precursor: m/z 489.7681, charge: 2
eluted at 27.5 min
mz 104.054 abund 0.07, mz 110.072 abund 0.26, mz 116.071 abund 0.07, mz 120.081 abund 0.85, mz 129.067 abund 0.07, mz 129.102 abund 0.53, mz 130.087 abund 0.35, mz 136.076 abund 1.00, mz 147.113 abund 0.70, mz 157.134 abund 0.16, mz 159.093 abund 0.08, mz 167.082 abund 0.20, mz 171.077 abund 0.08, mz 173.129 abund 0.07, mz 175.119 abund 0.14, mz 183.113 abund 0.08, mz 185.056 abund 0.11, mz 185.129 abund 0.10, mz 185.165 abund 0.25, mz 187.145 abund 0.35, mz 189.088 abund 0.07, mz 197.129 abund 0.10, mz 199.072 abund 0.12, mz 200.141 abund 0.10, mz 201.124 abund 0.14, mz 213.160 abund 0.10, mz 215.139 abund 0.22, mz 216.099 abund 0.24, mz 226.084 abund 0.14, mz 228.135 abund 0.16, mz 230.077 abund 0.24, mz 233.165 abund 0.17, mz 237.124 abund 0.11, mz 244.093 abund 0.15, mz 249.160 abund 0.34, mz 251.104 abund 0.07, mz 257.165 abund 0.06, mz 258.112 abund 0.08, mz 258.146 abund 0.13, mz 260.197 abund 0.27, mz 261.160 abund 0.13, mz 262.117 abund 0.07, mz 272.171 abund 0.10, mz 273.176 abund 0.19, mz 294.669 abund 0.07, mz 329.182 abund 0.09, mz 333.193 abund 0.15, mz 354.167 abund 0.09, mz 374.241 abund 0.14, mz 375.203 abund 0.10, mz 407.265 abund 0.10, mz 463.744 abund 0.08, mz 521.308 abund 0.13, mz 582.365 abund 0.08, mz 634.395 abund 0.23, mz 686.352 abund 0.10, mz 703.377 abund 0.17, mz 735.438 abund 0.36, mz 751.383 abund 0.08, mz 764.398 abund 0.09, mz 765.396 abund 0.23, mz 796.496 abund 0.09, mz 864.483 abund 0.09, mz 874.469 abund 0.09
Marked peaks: immonium F (120.081), y1+ (147.113), y1-H2O+ (129.102), y6+ (735.438), y1-NH3+ (130.087), y2+ (260.197), a2+ (216.099), y5+ (634.395), b2+ (244.093), b2-H2O+ (226.084), y4++ (261.160), y4+ (521.308), internal LNF (375.203), y3+ (407.265), y7+ (864.483), internal TLN (329.182)
Best match: NETLNFLK (prob. 75%); else NETLNFIK (prob. 20%)

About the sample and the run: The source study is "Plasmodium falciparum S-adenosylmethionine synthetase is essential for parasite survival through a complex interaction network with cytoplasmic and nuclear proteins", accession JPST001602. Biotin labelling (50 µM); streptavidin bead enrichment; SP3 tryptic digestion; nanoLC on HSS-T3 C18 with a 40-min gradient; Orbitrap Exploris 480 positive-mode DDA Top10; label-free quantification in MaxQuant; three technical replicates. Experimental condition: organism: Plasmodium falciparum; strain: NF54; extract: streptavidin pull-down of biotinylated proteins; method: nanoLC-MS/MS Orbitrap Exploris 480 DDA positive mode. The proteins were cleaved with trypsin. Fragmentation: HCD.